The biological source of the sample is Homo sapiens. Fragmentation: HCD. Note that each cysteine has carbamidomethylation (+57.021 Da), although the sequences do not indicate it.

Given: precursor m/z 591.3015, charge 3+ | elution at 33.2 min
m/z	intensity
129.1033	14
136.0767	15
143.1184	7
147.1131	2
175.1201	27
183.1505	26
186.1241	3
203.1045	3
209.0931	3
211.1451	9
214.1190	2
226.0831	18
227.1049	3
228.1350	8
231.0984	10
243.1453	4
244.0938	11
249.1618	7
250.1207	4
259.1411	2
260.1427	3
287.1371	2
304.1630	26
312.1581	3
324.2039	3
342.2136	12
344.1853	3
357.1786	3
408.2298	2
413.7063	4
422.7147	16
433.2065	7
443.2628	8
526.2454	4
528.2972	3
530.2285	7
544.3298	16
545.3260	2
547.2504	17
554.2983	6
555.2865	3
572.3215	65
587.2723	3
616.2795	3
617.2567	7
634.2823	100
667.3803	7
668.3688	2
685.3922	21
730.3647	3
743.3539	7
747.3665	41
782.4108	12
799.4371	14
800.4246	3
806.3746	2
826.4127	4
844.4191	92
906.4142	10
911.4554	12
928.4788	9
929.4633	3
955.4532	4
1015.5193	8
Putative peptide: KNVTELNEPLSNEER
Certainty: very strong
Mods: none
Formula: C73H122N22O29
Cleavages seen: 12 of 14
Protein match: 14-3-3 protein gamma (YWHAG, P61981)
Residues: 28-42
Residues the ladder does not order: K1-N2, E5-L6
Marked peaks: y1 (175.1201) | int(PL-CO) (183.1505) | int(NV-CO) (186.1241) | int(TE-CO) (203.1045) | int(EP-H2O) (209.0931) | int(PL) (211.1451) | int(NV) (214.1190) | int(NE-H2O) (226.0831) | int(EP) (227.1049) | int(LN) (228.1350) | int(TE) (231.0984) | b2 (243.1453) | int(NE) (244.0938) | y2-NH3 (287.1371) | y2 (304.1630) | b3-H2O (324.2039) | b3 (342.2136) | int(TEL) (344.1853) | int(ELN) (357.1786) | y7-H2O++ (413.7063) | y7++ (422.7147) | y3 (433.2065) | b4 (443.2628) | y4-NH3 (530.2285) | y4 (547.2504) | b5-H2O (554.2983) | y5-NH3 (617.2567) | y5 (634.2823) | b6-H2O (667.3803) | b6-NH3 (668.3688) | b6 (685.3922) | y6 (747.3665) | b7-NH3 (782.4108) | b7 (799.4371) | y7-H2O (826.4127) | y7 (844.4191) | b8-NH3 (911.4554) | b8 (928.4788) | y8-H2O (955.4532)